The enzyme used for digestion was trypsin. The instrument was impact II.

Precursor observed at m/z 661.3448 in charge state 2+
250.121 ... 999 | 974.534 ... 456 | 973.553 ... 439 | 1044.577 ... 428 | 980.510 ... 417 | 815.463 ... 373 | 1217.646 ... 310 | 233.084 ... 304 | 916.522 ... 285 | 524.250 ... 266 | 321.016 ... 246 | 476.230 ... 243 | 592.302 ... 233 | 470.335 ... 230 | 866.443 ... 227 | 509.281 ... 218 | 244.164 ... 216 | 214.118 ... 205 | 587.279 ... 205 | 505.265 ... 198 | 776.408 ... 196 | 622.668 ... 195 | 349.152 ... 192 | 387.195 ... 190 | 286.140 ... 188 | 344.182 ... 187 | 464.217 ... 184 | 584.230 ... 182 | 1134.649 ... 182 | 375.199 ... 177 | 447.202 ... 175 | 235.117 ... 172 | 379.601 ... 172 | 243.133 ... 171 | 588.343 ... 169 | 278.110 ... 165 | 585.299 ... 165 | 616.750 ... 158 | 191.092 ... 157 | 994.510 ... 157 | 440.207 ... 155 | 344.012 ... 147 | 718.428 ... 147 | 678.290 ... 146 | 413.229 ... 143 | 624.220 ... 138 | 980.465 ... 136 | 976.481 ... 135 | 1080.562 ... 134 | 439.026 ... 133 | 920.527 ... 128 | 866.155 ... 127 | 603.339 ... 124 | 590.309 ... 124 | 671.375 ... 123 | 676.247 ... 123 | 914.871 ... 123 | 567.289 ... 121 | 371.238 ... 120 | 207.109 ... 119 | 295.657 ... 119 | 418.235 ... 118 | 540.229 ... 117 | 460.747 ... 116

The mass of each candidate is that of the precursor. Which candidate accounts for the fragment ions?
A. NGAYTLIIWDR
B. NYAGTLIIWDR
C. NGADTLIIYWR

Answer: B, NYAGTLIIWDR.

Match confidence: 0.99
Peak assignments: 476.230 y3, 815.463 y6, 916.522 y7, 973.553 y8, 1044.577 y9, 278.110 b2, 349.152 b3, 250.121 a2